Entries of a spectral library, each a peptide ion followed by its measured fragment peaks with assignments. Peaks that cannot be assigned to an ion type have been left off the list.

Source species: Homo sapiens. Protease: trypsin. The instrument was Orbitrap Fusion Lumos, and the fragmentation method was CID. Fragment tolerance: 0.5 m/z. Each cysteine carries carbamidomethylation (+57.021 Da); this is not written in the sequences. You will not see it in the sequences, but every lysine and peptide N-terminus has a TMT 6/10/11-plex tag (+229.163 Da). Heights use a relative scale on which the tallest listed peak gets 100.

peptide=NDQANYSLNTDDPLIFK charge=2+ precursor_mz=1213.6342
376.3/7.58 y(1),459.3/20.41 b(2)
460.2/3.36 b(2) iso1,523.4/25.09 y(2)
524.4/6.05 y(2) iso1,559.4/1.55 a(3)
587.3/6.93 b(3),636.5/12.69 y(3)
637.5/4.67 y(3) iso1,658.3/6.86 b(4)
659.4/1.62 b(4) iso1,749.5/2.60 y(4)
772.5/12.79 b(5),773.5/7.59 b(5) iso1
828.7/2.90 y(5)-H2O,846.6/100.00 y(5)
907.5/2.71 a(6),935.5/18.42 b(6)
936.5/10.09 b(6) iso1,943.5/2.41 y(6)-H2O
961.6/25.00 y(6),1004.4/3.36 b(7)-H2O
1005.4/4.05 b(7)-NH3,1022.5/10.26 b(7)
1023.5/6.62 b(7) iso1,1076.6/3.88 y(7)
1117.6/6.56 b(8)-H2O,1135.6/11.43 b(8)
1177.8/5.54 y(8),1249.7/6.31 b(9)
1291.9/8.53 y(9),1404.8/4.83 y(10)
1447.6/2.30 b(11)-H2O,1448.6/6.23 b(11)-NH3
1449.6/5.97 b(11)-NH3 iso1,1465.7/25.35 b(11)
1474.8/2.51 y(11)-NH3,1491.9/6.88 y(11)
1562.7/4.93 b(12)-H2O,1563.7/22.17 b(12)-NH3
1564.8/16.77 b(12)-NH3 iso1,1580.7/72.88 b(12)
1655.1/3.55 y(12),1769.0/2.56 y(13)
1773.9/2.20 b(14)-NH3,1790.7/2.74 b(14)
1887.0/2.72 b(15)-NH3,1887.9/2.36 b(15)-NH3 iso1
1904.0/5.57 b(15),1951.0/4.74 y(15)-NH3
ID confidence: high

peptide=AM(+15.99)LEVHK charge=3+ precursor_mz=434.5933
257.2/100.00 y(2) 2+,306.8/95.92 y(3) 2+
345.7/16.11 b(4) 2+,376.3/82.38 y(1)
377.3/7.84 y(1) iso1,428.7/76.99 prec-H2O 3+
448.3/15.98 b(2),513.4/61.78 y(2)
561.4/19.99 b(3),690.4/64.31 b(4)
691.3/7.30 b(4) iso1,789.5/41.40 b(5)
ID confidence: high

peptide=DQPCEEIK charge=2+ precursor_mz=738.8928
345.2/46.02 b(1),376.3/30.54 y(1)
445.3/19.45 a(2),473.3/44.19 b(2)
489.4/30.71 y(2),570.3/3.92 b(3)
600.5/5.38 y(3)-H2O,618.5/25.05 y(3)
713.5/3.18 b(4)-NH3,730.2/49.83 prec-H2O 2+
747.5/6.19 y(4),859.4/21.79 b(5)
860.4/3.41 b(5) iso1,907.5/7.83 y(5)
960.5/4.76 a(6),988.5/36.62 b(6)
989.6/2.22 b(6) iso1,1004.6/100.00 y(6)
1005.6/3.43 y(6) iso1,1073.6/3.09 a(7)
1101.6/24.40 b(7),1102.6/3.22 b(7) iso1
1114.7/8.14 y(7)-H2O,1115.6/24.38 y(7)-NH3
1132.7/24.96 y(7)
ID confidence: high